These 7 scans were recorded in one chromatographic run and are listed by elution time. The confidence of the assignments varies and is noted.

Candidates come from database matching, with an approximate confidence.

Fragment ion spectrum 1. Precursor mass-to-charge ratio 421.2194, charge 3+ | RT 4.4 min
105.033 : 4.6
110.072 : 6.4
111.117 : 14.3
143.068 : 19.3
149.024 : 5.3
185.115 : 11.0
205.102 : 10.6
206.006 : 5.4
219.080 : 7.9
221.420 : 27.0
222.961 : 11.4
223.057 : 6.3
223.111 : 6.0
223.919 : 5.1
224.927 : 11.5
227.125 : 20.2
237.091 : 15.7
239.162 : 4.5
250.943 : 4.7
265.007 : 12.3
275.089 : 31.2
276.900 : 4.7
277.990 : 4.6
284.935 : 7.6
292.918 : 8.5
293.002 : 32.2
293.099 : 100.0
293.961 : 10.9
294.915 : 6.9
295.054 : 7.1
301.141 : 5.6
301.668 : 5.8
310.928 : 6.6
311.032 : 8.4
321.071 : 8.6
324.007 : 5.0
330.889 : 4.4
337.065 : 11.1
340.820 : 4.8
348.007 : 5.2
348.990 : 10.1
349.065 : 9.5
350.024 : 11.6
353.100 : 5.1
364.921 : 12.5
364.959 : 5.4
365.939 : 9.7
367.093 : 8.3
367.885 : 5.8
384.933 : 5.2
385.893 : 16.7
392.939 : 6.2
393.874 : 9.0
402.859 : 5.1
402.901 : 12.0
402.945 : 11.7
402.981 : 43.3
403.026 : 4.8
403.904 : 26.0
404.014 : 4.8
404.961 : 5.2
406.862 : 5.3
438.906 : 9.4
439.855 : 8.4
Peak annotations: no assignments
Sequences that fit: no confident match
Observed mass: 1260.636 Da

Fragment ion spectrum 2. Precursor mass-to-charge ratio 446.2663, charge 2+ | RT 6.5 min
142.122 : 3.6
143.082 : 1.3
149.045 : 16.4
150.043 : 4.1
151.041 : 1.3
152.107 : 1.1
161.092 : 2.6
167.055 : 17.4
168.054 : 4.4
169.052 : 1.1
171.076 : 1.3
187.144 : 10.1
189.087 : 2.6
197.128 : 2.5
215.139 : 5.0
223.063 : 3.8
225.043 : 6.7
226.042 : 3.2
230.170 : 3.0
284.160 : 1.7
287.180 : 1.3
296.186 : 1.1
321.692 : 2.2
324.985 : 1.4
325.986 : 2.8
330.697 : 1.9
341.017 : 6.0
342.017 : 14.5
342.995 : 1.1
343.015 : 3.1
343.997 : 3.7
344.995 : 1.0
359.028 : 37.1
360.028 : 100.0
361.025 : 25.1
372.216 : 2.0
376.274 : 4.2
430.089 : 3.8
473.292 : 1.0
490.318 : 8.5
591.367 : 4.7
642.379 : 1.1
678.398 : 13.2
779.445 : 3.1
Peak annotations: no assignments
Sequences that fit: unidentified
Observed mass: 890.518 Da

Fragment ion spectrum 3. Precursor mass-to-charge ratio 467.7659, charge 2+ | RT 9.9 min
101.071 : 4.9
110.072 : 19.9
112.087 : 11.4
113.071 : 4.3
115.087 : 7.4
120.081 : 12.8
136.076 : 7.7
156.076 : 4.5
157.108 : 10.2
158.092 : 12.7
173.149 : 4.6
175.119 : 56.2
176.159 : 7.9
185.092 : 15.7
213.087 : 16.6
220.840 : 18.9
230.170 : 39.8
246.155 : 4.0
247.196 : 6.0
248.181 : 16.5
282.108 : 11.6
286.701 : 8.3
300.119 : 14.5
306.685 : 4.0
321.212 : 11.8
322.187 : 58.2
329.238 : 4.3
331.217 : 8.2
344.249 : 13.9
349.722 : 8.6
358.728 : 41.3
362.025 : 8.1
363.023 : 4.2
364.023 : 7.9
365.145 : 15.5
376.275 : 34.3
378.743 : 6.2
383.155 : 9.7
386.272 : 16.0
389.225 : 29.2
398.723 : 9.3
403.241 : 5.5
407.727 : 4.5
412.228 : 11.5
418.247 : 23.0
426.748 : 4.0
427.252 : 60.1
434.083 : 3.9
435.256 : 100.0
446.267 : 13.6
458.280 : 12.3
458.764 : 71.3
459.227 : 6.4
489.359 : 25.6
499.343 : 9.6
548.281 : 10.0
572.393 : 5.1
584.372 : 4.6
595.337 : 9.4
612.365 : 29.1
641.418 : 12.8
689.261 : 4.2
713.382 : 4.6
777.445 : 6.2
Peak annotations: no assignments
Sequences that fit: not identified
Observed mass: 933.517 Da

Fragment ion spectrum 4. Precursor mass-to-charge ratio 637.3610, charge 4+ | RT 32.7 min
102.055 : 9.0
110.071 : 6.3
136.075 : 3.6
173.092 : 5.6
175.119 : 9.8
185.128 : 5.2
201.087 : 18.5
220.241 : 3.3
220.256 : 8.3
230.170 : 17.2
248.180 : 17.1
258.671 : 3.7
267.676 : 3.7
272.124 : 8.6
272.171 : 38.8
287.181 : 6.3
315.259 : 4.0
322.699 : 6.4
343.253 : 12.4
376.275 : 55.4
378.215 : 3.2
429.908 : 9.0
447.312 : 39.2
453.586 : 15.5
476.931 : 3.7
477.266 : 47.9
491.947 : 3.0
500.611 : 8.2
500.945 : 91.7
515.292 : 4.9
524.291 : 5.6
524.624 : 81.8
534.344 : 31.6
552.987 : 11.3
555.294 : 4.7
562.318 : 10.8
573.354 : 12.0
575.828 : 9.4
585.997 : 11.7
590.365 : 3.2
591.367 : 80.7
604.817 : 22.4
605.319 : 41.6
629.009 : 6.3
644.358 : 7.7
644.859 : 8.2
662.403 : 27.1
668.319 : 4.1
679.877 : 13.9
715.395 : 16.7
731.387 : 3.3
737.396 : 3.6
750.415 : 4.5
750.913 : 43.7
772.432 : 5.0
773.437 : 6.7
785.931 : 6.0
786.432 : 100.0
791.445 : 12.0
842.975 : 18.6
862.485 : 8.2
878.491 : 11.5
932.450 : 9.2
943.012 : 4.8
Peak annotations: no assignments
Sequences that fit: not identified
Observed mass: 2545.415 Da

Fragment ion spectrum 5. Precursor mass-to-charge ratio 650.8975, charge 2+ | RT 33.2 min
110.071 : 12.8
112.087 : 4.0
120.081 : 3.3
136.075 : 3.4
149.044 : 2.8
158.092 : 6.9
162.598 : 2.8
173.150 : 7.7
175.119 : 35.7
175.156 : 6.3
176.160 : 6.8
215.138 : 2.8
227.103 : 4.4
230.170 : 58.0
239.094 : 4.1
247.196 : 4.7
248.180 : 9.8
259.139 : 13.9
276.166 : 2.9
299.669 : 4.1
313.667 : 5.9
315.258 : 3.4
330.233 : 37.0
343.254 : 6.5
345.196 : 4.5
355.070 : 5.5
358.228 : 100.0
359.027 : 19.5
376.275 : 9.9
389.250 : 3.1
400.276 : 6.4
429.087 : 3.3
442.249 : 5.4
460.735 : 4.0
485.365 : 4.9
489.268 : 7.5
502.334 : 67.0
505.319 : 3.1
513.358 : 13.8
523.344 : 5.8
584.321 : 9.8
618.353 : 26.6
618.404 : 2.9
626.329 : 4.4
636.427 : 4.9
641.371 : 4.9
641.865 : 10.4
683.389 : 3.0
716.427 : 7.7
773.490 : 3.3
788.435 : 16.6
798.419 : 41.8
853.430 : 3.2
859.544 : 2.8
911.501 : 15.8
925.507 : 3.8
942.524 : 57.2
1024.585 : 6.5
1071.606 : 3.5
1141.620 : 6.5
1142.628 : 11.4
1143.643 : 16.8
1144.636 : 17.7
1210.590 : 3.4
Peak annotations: {"230.17": "whole tag", "788.44": "y5", "513.36": "b3", "376.28": "y1", "343.25": "b1", "400.28": "b2", "485.37": "a3", "315.26": "a1", "505.32": "y2"}
Sequences that fit:
  [+229.1629]-LGIPGEEK[+229.1629] 0.55
  something else 0.45
Observed mass: 1299.780 Da
Probably co-isolated: [+229.1629]-QPEVDLLTR (2+), giving y1 175.12, y2 276.17, y3 389.25, y4 502.33, b3 584.32, b4 683.39, y6 716.43, b5 798.42, b6 911.50, y8 942.52, b7 1024.59

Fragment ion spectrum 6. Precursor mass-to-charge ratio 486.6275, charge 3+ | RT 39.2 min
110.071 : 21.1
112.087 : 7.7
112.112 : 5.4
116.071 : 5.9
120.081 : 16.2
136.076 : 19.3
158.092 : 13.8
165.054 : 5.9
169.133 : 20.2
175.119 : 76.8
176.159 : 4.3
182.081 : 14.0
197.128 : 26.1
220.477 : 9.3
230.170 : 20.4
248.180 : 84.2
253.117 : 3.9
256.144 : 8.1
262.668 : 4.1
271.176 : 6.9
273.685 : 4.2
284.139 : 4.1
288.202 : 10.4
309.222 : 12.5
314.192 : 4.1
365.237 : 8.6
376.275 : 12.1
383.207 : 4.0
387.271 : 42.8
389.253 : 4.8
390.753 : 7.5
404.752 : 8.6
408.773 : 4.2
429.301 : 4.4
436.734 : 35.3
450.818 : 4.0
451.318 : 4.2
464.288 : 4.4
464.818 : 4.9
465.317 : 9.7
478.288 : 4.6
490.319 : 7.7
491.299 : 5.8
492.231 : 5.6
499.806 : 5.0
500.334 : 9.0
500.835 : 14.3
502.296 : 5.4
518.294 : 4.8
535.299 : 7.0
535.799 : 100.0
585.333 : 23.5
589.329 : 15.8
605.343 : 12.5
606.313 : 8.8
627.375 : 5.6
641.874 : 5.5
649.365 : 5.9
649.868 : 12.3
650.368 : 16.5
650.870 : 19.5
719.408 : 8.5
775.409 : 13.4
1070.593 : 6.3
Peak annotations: no assignments
Sequences that fit: unassigned
Observed mass: 1456.861 Da

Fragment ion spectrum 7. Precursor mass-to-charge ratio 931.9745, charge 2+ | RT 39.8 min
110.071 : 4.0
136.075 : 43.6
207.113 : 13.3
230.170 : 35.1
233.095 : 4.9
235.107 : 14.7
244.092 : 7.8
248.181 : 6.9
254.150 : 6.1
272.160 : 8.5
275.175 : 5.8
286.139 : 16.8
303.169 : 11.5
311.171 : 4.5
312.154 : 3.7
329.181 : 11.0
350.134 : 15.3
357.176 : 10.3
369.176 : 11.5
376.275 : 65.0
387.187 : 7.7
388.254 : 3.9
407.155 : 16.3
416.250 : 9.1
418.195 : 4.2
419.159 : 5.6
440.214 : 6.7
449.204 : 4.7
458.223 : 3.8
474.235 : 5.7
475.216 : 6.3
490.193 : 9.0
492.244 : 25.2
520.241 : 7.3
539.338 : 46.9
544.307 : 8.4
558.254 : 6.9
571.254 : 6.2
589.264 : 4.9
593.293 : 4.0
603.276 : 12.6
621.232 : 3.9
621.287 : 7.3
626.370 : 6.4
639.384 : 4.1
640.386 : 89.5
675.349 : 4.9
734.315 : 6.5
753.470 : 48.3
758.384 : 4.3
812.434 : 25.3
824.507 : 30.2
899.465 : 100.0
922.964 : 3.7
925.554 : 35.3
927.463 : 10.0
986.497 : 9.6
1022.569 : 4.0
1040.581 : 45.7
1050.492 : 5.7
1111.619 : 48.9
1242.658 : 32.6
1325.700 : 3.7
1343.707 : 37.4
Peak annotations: no assignments
Sequences that fit: not identified
Observed mass: 1861.934 Da

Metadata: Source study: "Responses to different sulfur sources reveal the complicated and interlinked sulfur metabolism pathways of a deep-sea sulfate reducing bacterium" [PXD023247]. The biological source of the sample is Oceanidesulfovibrio marinus. Sample details: run type: fraction series; strain: CS1; material: cells. The sample was digested using trypsin. The instrument was Q Exactive Plus, and the fragmentation method was HCD.